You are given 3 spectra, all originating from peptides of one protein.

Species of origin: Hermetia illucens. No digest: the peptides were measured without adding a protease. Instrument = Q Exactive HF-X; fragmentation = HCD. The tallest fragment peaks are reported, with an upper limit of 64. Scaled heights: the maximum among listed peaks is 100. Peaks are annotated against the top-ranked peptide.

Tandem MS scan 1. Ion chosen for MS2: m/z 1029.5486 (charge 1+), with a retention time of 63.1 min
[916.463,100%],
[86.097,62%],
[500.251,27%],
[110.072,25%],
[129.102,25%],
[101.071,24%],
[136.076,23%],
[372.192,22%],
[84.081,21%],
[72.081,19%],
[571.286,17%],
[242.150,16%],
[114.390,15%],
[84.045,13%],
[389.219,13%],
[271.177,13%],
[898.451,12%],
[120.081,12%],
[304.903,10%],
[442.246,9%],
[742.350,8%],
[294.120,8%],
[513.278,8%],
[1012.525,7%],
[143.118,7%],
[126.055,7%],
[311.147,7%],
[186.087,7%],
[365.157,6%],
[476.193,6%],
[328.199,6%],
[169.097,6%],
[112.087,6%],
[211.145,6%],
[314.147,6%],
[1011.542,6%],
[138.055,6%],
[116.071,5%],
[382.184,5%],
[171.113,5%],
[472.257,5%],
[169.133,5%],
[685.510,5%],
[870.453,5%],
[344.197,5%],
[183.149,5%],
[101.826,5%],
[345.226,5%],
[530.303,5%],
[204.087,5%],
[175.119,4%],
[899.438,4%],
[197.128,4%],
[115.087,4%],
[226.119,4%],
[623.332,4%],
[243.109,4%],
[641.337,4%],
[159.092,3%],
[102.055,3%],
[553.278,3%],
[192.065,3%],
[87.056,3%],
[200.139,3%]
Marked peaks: [(345.226, "y3 +GRL"), (530.303, "y5 +AN"), (372.192, "b3 +[-17.0265]-QFL"), (500.251, "b4 +Q"), (571.286, "b5 +A"), (742.350, "b7 +NG"), (898.451, "b8 +R"), (513.278, "y5-NH3"), (641.337, "y6-NH3"), (553.278, "b5-H2O"), (84.045, "a1"), (344.197, "a3"), (472.257, "a4"), (870.453, "a8"), (1011.542, "prec-H2O"), (1012.525, "prec-NH3"), (243.109, "int(ANG)"), (314.147, "int(QAN)"), (389.219, "int(FLQ)"), (86.097, "Imm-L/I"), (87.056, "Imm-N"), (101.071, "Imm-Q"), (112.087, "Imm-R-NH3"), (120.081, "Imm-F")]
Assignment: [-17.0265]-QFLQANGRL
Confidence in the match: firm, 99%

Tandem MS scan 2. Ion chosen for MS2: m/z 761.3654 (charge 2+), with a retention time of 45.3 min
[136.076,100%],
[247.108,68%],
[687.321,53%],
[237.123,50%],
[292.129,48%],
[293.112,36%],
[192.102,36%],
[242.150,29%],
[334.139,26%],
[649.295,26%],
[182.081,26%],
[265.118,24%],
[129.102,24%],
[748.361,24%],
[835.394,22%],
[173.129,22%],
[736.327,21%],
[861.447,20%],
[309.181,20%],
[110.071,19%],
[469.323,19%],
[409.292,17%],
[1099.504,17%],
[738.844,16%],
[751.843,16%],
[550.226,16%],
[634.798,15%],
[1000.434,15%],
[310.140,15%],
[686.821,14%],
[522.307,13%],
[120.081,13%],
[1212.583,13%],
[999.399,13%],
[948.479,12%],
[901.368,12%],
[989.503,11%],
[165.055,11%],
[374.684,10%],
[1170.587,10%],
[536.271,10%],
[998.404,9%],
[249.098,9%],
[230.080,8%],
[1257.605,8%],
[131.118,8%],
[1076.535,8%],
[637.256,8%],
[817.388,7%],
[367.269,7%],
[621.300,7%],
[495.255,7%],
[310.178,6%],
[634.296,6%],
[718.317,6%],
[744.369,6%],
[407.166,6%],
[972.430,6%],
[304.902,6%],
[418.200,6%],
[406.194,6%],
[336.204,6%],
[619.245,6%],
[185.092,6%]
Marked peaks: [(182.081, "y1 +Y"), (310.140, "y2 +Q"), (1170.587, "y10"), (1257.605, "y11 +S"), (265.118, "b2 +YT"), (901.368, "b8"), (1000.434, "b9 +V"), (1099.504, "b10 +V"), (1212.583, "b11 +L"), (292.129, "y2-H2O"), (293.112, "y2-NH3"), (406.194, "y3-NH3"), (247.108, "b2-H2O"), (334.139, "b3-H2O"), (237.123, "a2"), (336.204, "int(HVV)"), (550.226, "int(PEGEH)"), (649.295, "int(PEGEHV)"), (110.071, "Imm-H"), (136.076, "Imm-Y")]
Assignment: YTSPEGEHVVLQY
Confidence in the match: firm, 99%

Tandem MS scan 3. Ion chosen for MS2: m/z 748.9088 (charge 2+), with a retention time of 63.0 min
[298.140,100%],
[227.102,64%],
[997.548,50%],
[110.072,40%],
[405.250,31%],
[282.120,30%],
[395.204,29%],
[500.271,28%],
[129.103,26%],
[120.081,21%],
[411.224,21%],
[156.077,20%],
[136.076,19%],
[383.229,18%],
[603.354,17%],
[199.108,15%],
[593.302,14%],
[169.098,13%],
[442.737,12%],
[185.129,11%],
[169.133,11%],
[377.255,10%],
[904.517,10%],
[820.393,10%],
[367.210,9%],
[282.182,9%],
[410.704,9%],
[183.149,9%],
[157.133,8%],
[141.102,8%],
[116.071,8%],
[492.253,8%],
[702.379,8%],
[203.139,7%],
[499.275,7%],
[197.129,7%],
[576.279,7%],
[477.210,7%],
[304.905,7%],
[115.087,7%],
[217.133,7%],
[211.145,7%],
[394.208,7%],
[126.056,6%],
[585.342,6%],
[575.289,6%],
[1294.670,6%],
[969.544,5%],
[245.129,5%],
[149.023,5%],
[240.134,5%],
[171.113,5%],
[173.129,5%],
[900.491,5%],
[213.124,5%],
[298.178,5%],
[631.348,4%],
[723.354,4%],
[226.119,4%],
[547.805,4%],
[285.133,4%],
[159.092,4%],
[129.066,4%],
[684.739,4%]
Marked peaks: [(203.139, "y2 +IA"), (500.271, "y5 +PEA"), (904.517, "y9"), (282.120, "b3 +GSH"), (395.204, "b4 +I"), (492.253, "b5 +P"), (593.302, "b6 +T"), (394.208, "b8 2+ +PP"), (442.737, "b9 2+ +P"), (997.548, "b10 +I"), (499.275, "b10 2+"), (547.805, "b11 2+ +P"), (1294.670, "b13 +EA"), (185.129, "y2-H2O"), (575.289, "b6-H2O"), (367.210, "a4"), (298.140, "int(PEA)"), (405.250, "int(PPPI)"), (411.224, "int(IPEA)"), (603.354, "int(PTPPPI)"), (631.348, "int(PPPIPE)"), (110.072, "Imm-H")]
Assignment: GSHIPTPPPIPEAIA
Confidence in the match: firm, 99%

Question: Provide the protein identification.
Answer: Uncharacterized protein (HERILL_LOCUS122, A0A7R8YLT3).

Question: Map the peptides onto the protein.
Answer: YTSPEGEHVVLQY (120-132), GSHIPTPPPIPEAIA (143-157), QFLQANGRL (161-169).

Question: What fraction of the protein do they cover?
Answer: The peptides include 37 of the 169 residues of the protein (22%).